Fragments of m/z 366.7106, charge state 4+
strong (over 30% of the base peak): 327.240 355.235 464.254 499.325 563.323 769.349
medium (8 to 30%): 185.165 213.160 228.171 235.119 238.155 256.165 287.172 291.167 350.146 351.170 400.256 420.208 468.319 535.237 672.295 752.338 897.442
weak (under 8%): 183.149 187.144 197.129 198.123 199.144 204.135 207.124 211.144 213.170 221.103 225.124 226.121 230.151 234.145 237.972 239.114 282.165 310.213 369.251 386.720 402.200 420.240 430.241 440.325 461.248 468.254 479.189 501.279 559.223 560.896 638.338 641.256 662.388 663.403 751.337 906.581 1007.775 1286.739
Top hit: [Formyl]-KVVIVKPHDEGSK
Reliability: 0.60
Other possibilities: K[Formyl]VVIVKPHDEGSK [0.15]
Fragment ions for the leading candidate:
ion	m/z
y2	234.15
y3	291.17
y4	420.21
y5	535.24
y6	672.30
y7	769.35
y8	897.44
b2	256.17
b3	355.24
b4	468.32
y4-H2O	402.20
y7-H2O	751.34
b2-H2O	238.16
a2	228.17
a3	327.24
a4	440.33
int. VI-CO	185.17
int. VV	199.14
int. PH-CO	207.12
int. VI	213.16
int. PH	235.12
int. PHD	350.15
int. PHDE	479.19

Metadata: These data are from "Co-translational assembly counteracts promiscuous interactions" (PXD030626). The biological material was derived from Saccharomyces cerevisiae. Experimental condition: material: affinity pull-down eluate. Peptides were produced with trypsin as the protease. The measurements were made on Orbitrap Fusion Lumos. Charge deconvolution was applied to those fragments whose charge was readable.